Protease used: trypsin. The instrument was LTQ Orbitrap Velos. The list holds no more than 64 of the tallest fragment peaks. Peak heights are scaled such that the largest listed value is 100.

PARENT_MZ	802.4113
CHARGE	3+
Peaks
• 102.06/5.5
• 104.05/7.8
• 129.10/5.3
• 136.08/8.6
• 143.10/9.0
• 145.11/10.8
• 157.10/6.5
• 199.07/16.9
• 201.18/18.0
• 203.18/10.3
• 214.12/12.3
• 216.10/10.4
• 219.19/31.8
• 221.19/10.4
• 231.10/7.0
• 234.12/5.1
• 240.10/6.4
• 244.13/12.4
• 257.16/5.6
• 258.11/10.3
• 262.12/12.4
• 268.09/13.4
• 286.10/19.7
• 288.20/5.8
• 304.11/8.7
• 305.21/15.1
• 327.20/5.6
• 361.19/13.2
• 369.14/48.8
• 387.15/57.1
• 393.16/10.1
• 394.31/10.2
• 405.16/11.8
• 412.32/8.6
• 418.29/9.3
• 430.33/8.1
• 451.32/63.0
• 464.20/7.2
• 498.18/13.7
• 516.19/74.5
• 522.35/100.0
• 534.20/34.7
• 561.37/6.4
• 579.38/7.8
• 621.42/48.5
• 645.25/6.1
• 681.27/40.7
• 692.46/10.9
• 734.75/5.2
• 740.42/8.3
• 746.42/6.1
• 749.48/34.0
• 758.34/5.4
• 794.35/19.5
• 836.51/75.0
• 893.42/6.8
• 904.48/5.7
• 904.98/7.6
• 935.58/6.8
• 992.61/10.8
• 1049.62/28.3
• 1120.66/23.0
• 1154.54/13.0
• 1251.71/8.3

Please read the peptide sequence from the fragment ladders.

A neutral mass of 2404.212 Da follows from the precursor at m/z 802.4113 with charge 3+.

y ladder as read from the C-terminus, with water plus a proton (19.018) as the base:
y1 451.32: +432.30 = K(+304.21)
y2 522.35: +71.03 = A
y3 621.42: +99.07 = V
y4 692.46: +71.04 = A
y5 749.48: +57.02 = G
y6 836.51: +87.03 = S
y7 935.58: +99.07 = V
y8 992.61: +57.03 = G
y9 1049.62: +57.01 = G
y10 1120.66: +71.04 = A
y11 1251.71: +131.05 = M
Step from the last y ion to MH+: 1153.51 = a stretch that the mass alone does not identify

b series read N-terminus first; origin at a proton (1.007):
b? 304.11: +303.10 = a stretch that the mass alone does not identify
b? 405.16: +101.05 = T
b? 534.20: +129.04 = E
b? 681.27: +147.07 = F
b? 794.35: +113.08 = L/I
b? 893.42: +99.07 = V
b? 1154.54: +261.12 = a gap that fits F + N (order open)

Sequence with mass gaps: [303.10 Da]TEFLV[261.12 Da]MAGGVSGAVAK(itraq8). Mass does not tell L from I, so L stands for either.

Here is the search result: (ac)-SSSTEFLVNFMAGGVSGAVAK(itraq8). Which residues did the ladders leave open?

- (ac)-SSS: calculated 303.107, observed 303.10
- NF: calculated 261.111, observed 261.12
Total: 2404.225 Da calculated, 2404.212 Da from the precursor.

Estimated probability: 0.99
Ion assignments: 102.06: a1, 104.05: imm M, 129.10: internal GV-CO, 157.10: internal GV, 199.07: b2-H2O, 214.12: internal VN, 216.10: internal SGA, 231.10: internal TE, 234.12: internal NF-CO, 244.13: internal GVS, 262.12: internal NF, 286.10: b3-H2O, 304.11: b3, 305.21: whole tag, 327.20: internal LVN, 361.19: internal VNF, 387.15: b4-H2O, 393.16: internal NFM, 405.16: b4, 451.32: y1, 464.20: internal NFMA, 516.19: b5-H2O, 522.35: y2, 534.20: b5, 621.42: y3, 681.27: b6, 692.46: y4, 749.48: y5, 794.35: b7, 836.51: y6, 893.42: b8, 935.58: y7, 992.61: y8, 1049.62: y9, 1120.66: y10, 1154.54: b10, 1251.71: y11